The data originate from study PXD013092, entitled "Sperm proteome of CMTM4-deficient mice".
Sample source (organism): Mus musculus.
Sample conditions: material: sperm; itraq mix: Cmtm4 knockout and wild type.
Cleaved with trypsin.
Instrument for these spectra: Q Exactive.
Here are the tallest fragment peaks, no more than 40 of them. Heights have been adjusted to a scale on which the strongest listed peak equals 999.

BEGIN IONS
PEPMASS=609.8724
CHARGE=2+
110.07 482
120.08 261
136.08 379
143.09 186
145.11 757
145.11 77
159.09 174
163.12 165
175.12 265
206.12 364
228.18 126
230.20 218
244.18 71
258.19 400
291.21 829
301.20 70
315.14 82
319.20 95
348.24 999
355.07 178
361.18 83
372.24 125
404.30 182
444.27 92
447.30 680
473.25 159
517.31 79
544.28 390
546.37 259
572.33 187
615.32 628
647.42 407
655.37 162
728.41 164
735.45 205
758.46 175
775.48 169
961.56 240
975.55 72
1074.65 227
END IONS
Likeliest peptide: [iTRAQ4plex]-LWQTVVGK[iTRAQ4plex]
Assignment confidence: very high
Alternative assignments: -
Theoretical neutral mass: 1217.7376 Da
Precursor error: -6.0 ppm
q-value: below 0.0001
Source protein: Serine-threonine kinase receptor-associated protein (Strap, Q9Z1Z2)
Position in protein: 291-298
Peak identities: 145.11 [cleaved tag], 159.09 [immonium W], 230.20 [a(1)], 258.19 [b(1)], 291.21 [y(1)], 315.14 [WQ internal], 348.24 [y(2)], 444.27 [b(2)], 447.30 [y(3)], 546.37 [y(4)], 572.33 [b(3)], 647.42 [y(5)], 655.37 [b(4)-H2O], 758.46 [y(6)-NH3], 775.48 [y(6)], 961.56 [y(7)]